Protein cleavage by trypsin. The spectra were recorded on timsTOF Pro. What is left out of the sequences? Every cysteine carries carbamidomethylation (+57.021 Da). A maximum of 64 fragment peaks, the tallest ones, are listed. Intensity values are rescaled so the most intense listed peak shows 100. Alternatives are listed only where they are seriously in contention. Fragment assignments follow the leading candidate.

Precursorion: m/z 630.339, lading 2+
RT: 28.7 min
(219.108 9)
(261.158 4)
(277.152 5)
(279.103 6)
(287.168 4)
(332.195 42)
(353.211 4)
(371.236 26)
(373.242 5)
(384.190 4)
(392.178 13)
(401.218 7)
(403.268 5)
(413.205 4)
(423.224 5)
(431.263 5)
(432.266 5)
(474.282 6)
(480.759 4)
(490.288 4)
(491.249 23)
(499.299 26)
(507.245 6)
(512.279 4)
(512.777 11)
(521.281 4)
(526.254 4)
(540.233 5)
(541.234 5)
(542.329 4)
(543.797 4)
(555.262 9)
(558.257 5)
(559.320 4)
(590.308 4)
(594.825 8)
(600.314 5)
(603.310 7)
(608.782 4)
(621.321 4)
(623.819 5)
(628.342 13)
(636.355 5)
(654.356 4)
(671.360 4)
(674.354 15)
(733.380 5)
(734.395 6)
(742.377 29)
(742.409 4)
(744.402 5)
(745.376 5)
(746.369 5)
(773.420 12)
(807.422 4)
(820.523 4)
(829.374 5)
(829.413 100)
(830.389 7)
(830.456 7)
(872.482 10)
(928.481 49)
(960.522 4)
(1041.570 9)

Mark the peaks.
b2 at 219.11 | FL internal at 261.16 | b3 at 332.20 | y3 at 371.24 | a4 at 403.27 | b4 at 431.26 | y4 at 499.30 | y9-H2O++ at 512.28 | y9-NH3++ at 512.78 | y9++ at 521.28 | y10++ at 594.83 | y5 at 628.34 | y6 at 742.38 | y7 at 829.41 | y8 at 928.48 | y9 at 1041.57

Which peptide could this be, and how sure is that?
* AFLVSNEQPVR [very high, 99%]